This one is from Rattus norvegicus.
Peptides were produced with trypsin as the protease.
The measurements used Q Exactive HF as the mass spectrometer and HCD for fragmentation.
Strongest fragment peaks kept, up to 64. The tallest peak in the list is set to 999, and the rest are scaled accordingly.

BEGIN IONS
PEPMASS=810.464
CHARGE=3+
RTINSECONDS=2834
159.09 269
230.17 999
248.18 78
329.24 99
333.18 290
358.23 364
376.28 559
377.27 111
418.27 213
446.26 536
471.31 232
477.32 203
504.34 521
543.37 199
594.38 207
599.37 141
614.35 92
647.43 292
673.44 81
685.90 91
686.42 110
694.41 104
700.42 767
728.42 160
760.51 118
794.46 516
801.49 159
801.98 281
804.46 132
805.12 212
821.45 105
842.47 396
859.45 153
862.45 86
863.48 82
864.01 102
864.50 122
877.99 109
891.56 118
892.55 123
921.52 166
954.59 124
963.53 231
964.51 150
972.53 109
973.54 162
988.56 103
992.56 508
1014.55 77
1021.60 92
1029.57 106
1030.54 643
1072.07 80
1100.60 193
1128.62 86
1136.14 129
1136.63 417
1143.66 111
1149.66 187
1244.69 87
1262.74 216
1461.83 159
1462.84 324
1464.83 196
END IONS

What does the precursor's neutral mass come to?
The neutral mass is 2428.370 Da, from (m/z − 1.00728) × 3.

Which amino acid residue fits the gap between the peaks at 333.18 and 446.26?
Gap of 113.08 observed, consistent with residue mass 113.08 for leucine or isoleucine (L/I).

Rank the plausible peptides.
(+229.16)-CIPALDSLK(+229.16)PANEDQK(+229.16)
Posterior probability: 99%

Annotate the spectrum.
376.28  y1
504.34  y2
862.45  y5
1030.54  y7
694.41  y8^2
794.46  y10^2
992.56  y14^2
333.18  b1
446.26  b2
614.35  b4
842.47  b6
700.42  b9^2
963.53  b14^2
418.27  a2
804.46  precursor-18^3
230.17  tag ion

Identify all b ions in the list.
b1, b2, b4, b6, b9 and b14.

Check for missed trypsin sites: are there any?
No missed cleavages.

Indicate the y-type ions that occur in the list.
y1, y2, y5, y7, y8, y10 and y14.

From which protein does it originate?
60 kDa heat shock protein, mitochondrial (Hspd1, P63039), residues 447 to 462.